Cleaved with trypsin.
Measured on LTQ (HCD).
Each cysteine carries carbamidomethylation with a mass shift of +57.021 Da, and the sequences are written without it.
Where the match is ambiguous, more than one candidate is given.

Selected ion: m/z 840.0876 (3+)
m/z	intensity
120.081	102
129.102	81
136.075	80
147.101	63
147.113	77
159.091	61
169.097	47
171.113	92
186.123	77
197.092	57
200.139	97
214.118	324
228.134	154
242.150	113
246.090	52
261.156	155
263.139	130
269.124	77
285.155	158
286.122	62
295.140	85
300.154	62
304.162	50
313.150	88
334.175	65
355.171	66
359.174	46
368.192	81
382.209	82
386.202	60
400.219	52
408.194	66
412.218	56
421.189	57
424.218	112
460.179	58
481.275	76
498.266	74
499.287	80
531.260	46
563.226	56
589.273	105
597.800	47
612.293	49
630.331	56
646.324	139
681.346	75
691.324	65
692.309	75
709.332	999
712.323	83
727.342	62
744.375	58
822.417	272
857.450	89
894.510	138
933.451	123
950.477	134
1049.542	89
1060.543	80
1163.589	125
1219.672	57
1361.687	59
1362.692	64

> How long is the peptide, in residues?
Length: 23 residues.

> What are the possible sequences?
VNATLMNIADNPTNVQLPGMYNK - 99%

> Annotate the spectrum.
147.113: y1, 261.156: y2, 424.218: y3, 709.332: y6, 355.171: y6 2+, 822.417: y7, 950.477: y8, 1049.542: y9, 1163.589: y10, 1361.687: y12, 681.346: y12 2+, 214.118: b2, 285.155: b3, 386.202: b4, 499.287: b5, 630.331: b6, 744.375: b7, 857.450: b8, 129.102: y1-H2O, 692.309: y6-NH3, 933.451: y8-NH3, 197.092: b2-NH3, 368.192: b4-H2O, 481.275: b5-H2O, 727.342: b7-NH3, 186.123: a2, 200.139: NI-CO internal, 228.134: NI internal, 242.150: QL internal, 246.090: MN internal, 286.122: PGM internal, 295.140: NPT-H2O internal, 300.154: IAD internal, 313.150: NPT internal, 359.174: LMN internal, 400.219: NATL internal, 412.218: PTNV internal, 563.226: PGMYN internal, 136.075: Y immonium, 1362.692: y12 13C

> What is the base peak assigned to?
Peak at m/z 709.332, assigned y6: the last 6 residues (PGMYNK), charge 1+.